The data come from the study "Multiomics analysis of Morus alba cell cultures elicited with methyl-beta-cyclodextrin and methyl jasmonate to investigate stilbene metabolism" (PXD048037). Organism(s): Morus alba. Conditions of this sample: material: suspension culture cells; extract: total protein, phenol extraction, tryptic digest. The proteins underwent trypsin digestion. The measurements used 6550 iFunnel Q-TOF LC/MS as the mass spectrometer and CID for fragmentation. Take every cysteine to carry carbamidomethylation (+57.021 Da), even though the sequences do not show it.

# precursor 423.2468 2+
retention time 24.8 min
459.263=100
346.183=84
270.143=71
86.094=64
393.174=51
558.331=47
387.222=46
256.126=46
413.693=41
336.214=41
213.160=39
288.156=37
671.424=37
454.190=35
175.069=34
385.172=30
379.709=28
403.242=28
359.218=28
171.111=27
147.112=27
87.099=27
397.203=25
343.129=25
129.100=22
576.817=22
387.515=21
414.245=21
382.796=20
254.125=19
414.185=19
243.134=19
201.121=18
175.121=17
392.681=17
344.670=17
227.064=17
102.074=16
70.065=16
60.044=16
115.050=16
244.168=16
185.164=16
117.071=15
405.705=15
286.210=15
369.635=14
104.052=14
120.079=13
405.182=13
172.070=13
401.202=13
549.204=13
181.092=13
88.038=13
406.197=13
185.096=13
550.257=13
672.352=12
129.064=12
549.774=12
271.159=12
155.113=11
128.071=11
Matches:
1. SSLVIGNR: 95%
Modifications: none | Precursor mass error: +2.8 ppm | Explained intensity: 38% | Measured neutral mass: 844.479 Da
Identified fragments:
459.263=100 y_4
346.183=84 y_3
270.143=71 b_3-H2O
86.094=64 Imm-L/I
393.174=51 ?
558.331=47 y_5
387.222=46 b_4
256.126=46 ?
413.693=41 ?
336.214=41 y_6 2+
213.160=39 ?
288.156=37 b_3
671.424=37 y_6
454.190=35 ?
175.069=34 b_2
385.172=30 ?
379.709=28 ?
403.242=28 ?
359.218=28 ?
171.111=27 ?
147.112=27 ?
87.099=27 ?
397.203=25 ?
343.129=25 ?
129.100=22 ?
576.817=22 ?
387.515=21 ?
414.245=21 prec-H2O 2+
382.796=20 ?
254.125=19 ?
414.185=19 ?
243.134=19 ?
201.121=18 ?
175.121=17 y_1
392.681=17 ?
344.670=17 ?
227.064=17 ?
102.074=16 ?
70.065=16 ?
60.044=16 a_1
115.050=16 ?
244.168=16 ?
185.164=16 ?
117.071=15 ?
405.705=15 ?
286.210=15 ?
369.635=14 ?
104.052=14 ?
120.079=13 ?
405.182=13 ?
172.070=13 ?
401.202=13 ?
549.204=13 ?
181.092=13 ?
88.038=13 ?
406.197=13 ?
185.096=13 ?
550.257=13 ?
672.352=12 ?
129.064=12 ?
549.774=12 ?
271.159=12 y_5-NH3 2+
155.113=11 ?
128.071=11 ?